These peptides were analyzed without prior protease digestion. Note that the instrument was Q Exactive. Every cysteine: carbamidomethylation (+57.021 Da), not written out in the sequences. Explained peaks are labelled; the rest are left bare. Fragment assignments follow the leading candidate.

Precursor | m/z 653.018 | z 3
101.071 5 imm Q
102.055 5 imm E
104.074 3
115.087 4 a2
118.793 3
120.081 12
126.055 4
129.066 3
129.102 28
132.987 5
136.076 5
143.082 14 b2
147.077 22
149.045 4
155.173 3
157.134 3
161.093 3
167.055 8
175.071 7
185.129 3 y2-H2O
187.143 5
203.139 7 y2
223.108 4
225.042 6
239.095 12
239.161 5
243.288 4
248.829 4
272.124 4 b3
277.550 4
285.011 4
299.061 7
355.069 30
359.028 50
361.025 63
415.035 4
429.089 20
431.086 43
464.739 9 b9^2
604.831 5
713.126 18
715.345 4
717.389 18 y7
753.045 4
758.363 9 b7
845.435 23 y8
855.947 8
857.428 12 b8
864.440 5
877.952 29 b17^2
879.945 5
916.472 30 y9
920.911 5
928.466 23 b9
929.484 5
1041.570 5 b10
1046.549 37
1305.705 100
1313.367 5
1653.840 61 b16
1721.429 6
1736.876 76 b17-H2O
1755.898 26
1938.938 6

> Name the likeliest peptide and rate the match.
AAETEKQVALAQGRAETLA
Confidence in the match: firm
Competing matches: none found

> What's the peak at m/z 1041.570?
m/z 1041.570, ion b10, the first 10 residues (AAETEKQVAL), charge 1+.